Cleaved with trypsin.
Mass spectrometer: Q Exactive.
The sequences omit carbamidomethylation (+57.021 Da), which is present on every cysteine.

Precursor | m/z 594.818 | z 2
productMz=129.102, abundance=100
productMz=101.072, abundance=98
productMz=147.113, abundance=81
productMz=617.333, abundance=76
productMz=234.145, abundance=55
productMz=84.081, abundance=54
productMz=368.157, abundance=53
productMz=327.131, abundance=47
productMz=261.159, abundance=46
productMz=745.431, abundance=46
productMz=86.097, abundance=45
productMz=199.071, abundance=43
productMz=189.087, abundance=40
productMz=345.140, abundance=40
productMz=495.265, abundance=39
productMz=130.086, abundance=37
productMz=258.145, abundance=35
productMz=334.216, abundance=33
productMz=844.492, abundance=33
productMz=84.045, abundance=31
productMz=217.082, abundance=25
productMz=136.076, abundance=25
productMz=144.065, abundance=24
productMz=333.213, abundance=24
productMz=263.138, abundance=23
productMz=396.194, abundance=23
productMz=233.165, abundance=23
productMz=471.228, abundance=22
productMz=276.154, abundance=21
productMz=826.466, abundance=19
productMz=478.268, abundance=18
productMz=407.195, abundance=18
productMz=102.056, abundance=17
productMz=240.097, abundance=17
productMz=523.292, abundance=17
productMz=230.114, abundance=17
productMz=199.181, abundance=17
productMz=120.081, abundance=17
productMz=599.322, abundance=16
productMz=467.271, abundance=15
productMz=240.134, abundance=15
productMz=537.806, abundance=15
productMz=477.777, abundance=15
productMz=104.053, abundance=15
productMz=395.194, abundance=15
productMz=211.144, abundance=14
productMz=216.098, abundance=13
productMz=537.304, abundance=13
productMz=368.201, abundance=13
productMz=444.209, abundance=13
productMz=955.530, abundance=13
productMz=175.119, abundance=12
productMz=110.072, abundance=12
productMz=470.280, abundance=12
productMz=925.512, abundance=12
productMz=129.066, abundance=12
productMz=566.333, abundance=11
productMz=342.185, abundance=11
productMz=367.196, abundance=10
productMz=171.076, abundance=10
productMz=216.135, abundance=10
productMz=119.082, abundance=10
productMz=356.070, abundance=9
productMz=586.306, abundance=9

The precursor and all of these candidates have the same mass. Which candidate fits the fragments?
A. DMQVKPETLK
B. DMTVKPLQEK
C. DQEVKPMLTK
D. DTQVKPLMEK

Pick D, DTQVKPLMEK. Series b and y, matched ions: 2 for A, 3 for B, 2 for C and 10 for D.

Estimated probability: 99%
Explained peaks:
imm(E-H2O)	84.045
imm(K-NH3)	84.081
imm(L/I)	86.097
imm(Q)	101.072
imm(E)	102.056
imm(M)	104.053
y1-H2O	129.102
y1-NH3	130.086
y1	147.113
a2	189.087
b2-H2O	199.071
int. PL	211.144
b2	217.082
int. TQ	230.114
y2-H2O	258.145
y2	276.154
b3-H2O	327.131
int. PLM	342.185
b3	345.140
y3	407.195
b4	444.209
int. KPLM	470.280
int. PLME	471.228
y8-H2O++	477.777
y8-NH3++	478.268
y9++	537.304
y9++ 13C	537.806
precursor-NH3++	586.306
y5-H2O	599.322
y5	617.333
y6	745.431
y7	844.492
y8-NH3	955.530